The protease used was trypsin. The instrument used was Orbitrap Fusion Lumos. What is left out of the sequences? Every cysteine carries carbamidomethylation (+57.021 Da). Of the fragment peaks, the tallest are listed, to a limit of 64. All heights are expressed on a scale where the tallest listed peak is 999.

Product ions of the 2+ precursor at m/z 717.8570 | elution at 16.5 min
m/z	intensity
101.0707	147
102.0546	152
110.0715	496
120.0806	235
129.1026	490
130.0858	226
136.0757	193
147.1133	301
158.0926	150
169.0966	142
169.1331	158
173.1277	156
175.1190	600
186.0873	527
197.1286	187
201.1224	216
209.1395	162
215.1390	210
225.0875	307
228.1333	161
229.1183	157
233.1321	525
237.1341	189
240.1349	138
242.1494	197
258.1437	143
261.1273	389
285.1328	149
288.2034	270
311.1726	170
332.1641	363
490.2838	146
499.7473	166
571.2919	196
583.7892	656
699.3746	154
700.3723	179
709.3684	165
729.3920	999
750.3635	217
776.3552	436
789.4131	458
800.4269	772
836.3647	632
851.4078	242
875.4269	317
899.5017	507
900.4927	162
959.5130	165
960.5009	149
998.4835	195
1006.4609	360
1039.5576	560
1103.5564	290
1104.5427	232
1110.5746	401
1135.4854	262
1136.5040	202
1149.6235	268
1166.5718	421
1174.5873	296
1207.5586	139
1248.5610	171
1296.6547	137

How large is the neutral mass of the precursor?
By the relation M = (m/z − 1.00728) × 2, M is 1433.699 Da.

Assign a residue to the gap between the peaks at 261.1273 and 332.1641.
Measured gap 71.0368 versus residue mass 71.0371: a match to alanine (A).

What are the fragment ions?
102.0546,immonium E
158.0926,y1-NH3
175.1190,y1
197.1286,b2-CH4SO
233.1321,a2
242.1494,LAG internal
261.1273,b2
288.2034,y2
332.1641,b3
571.2919,b6-CH4SO
729.3920,y7
800.4269,y8
899.5017,y9
1039.5576,y11-CH4SO
1103.5564,y11
1174.5873,y12

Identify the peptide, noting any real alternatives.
{"M(ox)LAGM(ox)VAPTGGEIR": 0.99}

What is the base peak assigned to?
The peak at m/z 729.3920 is y7: the last 7 residues (PTGGEIR), charge 1+.

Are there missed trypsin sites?
No missed sites.

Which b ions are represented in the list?
b2 and b3.